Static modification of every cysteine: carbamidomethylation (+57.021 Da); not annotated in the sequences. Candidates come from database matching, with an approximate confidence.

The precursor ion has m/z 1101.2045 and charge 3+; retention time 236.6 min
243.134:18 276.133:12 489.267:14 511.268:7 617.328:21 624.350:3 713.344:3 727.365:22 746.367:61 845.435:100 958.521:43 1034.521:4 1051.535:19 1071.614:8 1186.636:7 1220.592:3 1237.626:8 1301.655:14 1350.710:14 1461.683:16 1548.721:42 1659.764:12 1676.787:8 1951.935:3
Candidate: EILENQPNLWIFQQSCDDLIVEQDQVK (0.98)
PTMs: only the fixed ones | Monoisotopic mass: 3300.5973 Da | Precursor mass error: -1.7 ppm | Matched intensity: 99% | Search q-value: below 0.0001 | From protein: tRNA uridine 5-carboxymethylaminomethyl modification enzyme MnmG (mnmG, Q88RW8)
Annotation: 243.134 is b_2, 276.133 is internal FQ, 489.267 is y_4, 511.268 is internal PNLW, 617.328 is y_5, 624.350 is internal PNLWI, 727.365 is b_6, 746.367 is y_6, 845.435 is y_7, 958.521 is y_8, 1034.521 is b_9-NH3, 1051.535 is b_9, 1071.614 is y_9, 1186.636 is y_10, 1220.592 is b_10-NH3, 1237.626 is b_10, 1301.655 is y_11, 1350.710 is b_11, 1461.683 is y_12, 1548.721 is y_13, 1659.764 is y_14-NH3, 1676.787 is y_14, 1951.935 is y_16

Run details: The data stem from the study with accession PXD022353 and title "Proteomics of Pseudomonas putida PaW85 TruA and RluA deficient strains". The sample was taken from Pseudomonas putida KT2440. Sample details: strain: PaW85 (KT2440 isogenic); material: whole cells; genotype: rluA deletion; medium: M9 glucose + casamino acids; time: mid-log phase. The peptides result from digestion with trypsin. The measurements were made on LTQ Orbitrap XL.